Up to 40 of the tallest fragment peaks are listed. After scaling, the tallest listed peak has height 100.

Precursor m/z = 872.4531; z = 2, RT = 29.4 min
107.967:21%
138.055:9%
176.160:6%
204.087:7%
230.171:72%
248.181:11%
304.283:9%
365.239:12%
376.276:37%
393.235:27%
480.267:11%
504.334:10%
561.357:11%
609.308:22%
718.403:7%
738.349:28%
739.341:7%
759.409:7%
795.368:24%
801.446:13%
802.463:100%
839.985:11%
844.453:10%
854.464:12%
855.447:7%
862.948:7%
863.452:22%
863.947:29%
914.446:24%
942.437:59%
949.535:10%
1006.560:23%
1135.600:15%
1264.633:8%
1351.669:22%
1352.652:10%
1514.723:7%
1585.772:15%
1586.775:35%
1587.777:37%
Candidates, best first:
1. [TMT6plex]-YSEEGFPGSGQK[TMT6plex] - 0.99
Chemical formula: C72[13C]8H120N16[15N]2O25; Precursor error: +2.0 ppm; Intensity explained: 70%; Measured neutral mass: 1742.892 Da
Interpreted peaks: 802.46 [y6], 230.17 [tag ion], 942.44 [b6], 376.28 [y1], 863.95 [p-NH3^2], 738.35 [b4], 393.24 [b1], 795.37 [b5], 914.45 [a6], 1006.56 [y8], 863.45 [p-H2O^2], 609.31 [b3], 1351.67 [y11], 1135.60 [y9], 365.24 [a1], 561.36 [y3], 480.27 [b2], 949.54 [y7], 504.33 [y2], 1264.63 [y10]

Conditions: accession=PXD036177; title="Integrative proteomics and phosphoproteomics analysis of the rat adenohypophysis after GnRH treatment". Material from Rattus norvegicus was analysed. Recorded for this sample: material: adenohypophysis; multiplexed conditions: negative control and GnRH (gonadorelin) treated. Enzymatic digestion was performed using trypsin. Setup: Q Exactive HF, HCD.